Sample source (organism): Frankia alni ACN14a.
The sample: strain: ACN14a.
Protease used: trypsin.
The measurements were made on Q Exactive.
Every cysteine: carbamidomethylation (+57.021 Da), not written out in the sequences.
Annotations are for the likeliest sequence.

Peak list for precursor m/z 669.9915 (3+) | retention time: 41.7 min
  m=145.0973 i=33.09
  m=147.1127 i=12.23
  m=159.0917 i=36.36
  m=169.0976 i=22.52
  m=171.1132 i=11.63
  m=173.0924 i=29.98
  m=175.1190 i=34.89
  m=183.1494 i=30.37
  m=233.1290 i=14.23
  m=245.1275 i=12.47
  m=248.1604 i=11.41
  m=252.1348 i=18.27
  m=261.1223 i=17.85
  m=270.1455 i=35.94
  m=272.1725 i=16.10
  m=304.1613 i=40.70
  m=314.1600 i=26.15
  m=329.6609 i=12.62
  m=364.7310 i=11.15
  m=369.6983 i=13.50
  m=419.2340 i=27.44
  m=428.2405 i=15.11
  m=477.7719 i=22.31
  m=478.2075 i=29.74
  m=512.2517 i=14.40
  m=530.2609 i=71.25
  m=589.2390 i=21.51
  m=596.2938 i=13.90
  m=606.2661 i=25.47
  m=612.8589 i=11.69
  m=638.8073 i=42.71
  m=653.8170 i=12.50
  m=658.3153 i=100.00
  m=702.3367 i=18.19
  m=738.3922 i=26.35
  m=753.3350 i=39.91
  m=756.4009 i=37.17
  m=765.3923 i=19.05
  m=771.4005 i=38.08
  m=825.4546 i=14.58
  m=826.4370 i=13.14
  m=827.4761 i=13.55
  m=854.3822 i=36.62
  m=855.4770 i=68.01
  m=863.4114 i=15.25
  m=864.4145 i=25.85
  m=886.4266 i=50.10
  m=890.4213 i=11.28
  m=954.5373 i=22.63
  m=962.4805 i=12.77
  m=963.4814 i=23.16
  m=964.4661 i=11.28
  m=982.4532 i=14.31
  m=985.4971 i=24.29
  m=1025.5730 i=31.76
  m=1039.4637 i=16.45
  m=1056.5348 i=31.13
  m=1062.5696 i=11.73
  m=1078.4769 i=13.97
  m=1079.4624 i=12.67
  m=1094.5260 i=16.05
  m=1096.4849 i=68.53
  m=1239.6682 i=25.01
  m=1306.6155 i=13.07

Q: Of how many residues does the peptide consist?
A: The peptide is 20 residues long.

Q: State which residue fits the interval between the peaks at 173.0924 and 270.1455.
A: The distance between the peaks is 97.0531, which fits the residue mass of proline (P), 97.0528.

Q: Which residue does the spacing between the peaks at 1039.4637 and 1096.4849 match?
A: The gap is 57.0212, which matches glycine (G), residue mass 57.0215.

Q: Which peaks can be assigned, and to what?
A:
147.1127 y(1)
478.2075 y(4)
606.2661 y(5)
753.3350 y(6)
854.3822 y(7)
1039.4637 y(10)
1096.4849 y(11)
1306.6155 y(13)
653.8170 y(13)^2
173.0924 b(2)
270.1455 b(3)
589.2390 y(5)-17
1078.4769 y(11)-18
1079.4624 y(11)-17
252.1348 b(3)-18
145.0973 a(2)
530.2609 int PATPY

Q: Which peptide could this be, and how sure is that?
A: TAPATPYPIGGGATFQCNGK
ID confidence: near certain, 99%

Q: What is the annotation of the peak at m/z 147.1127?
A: Peak at m/z 147.1127, assigned y(1): the last residue (K), charge 1+.